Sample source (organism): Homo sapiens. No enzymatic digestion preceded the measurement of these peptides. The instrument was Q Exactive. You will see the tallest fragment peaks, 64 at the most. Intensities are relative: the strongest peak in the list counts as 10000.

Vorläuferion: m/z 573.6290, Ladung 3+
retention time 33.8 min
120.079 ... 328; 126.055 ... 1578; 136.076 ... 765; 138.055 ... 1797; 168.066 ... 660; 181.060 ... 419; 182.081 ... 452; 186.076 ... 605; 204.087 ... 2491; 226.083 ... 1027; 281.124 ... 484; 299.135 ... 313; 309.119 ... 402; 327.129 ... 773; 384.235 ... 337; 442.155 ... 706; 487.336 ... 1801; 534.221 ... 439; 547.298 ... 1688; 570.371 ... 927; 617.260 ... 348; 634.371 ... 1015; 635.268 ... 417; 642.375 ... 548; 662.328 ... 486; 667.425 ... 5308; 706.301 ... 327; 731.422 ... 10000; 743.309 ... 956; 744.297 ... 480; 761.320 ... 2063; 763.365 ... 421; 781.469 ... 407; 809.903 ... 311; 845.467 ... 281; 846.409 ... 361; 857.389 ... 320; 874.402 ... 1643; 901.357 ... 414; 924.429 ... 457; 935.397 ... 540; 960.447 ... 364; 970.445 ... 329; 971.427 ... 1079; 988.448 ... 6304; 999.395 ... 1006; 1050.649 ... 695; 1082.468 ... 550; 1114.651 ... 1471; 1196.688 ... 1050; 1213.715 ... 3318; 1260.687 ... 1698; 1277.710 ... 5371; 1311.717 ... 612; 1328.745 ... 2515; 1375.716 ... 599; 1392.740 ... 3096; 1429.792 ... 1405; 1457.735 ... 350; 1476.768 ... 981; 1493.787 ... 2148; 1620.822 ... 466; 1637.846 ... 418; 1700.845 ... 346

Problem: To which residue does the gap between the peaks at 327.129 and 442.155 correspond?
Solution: Measured gap 115.026 versus residue mass 115.027: a match to aspartate (D).

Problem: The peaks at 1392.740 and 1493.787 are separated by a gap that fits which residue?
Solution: Between the peaks lies a gap of 101.047, matching threonine (T), for which the residue mass is 101.048.

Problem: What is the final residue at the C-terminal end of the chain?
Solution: It is alanine (A).

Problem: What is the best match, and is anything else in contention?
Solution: (pyro)-QNTDYRLNPM(ox)LRKA
Confidence in the match: very strong

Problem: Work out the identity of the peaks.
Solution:
ion	m/z
y4	487.336
y5	634.371
y6	731.422
y7	845.467
y9	1114.651
y10	1277.710
y11	1392.740
y12	1493.787
b2	226.083
b3	327.129
b4	442.155
b6	761.320
b7	874.402
b8	988.448
y5-CH4SO	570.371
y6-CH4SO	667.425
y7-CH4SO	781.469
y9-CH4SO	1050.649
y10-CH4SO	1213.715
y10-NH3	1260.687
y11-CH4SO	1328.745
y11-NH3	1375.716
y12-CH4SO	1429.792
y12-NH3	1476.768
b3-H2O	309.119
b6-H2O	743.309
b6-NH3	744.297
b8-H2O	970.445
b8-NH3	971.427
a3	299.135
a7	846.409
a8	960.447
RLN internal	384.235
YRLN internal	547.298
PM(ox)LRK internal	642.375
imm Y	136.076

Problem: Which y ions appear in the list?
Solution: y4, y5, y6, y7, y9, y10, y11 and y12.